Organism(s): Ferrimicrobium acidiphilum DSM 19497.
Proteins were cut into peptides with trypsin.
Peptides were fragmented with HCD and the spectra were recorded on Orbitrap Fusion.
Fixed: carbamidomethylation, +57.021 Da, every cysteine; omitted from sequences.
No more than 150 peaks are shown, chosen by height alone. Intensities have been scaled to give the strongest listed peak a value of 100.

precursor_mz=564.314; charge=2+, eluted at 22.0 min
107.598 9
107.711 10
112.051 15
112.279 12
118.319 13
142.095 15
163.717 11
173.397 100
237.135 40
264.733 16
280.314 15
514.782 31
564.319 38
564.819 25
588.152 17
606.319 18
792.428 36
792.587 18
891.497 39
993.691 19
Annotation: 792.428 -> y7, 891.497 -> y8 +V, 514.782 -> y9(2+) +H, 237.135 -> b2 +VH, 564.319 -> precursor(2+), 564.819 -> precursor(2+) 13C
Peptide matches:
  VHVVSPSQFK | fairly high, 90%
Elemental formula: C52H82N14O14
Calculated mass: 1126.6135 Da
Intensity explained: 42%
Backbone bonds with an ion: 3 of 9
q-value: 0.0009
Source protein: Cytochrome c oxidase subunit 2 (ctaC1, A0A0D8FYN9)
Observed mass: 1126.613 Da
Specificity: one end was not made by the enzyme
Residues the ladder does not order: V4-K10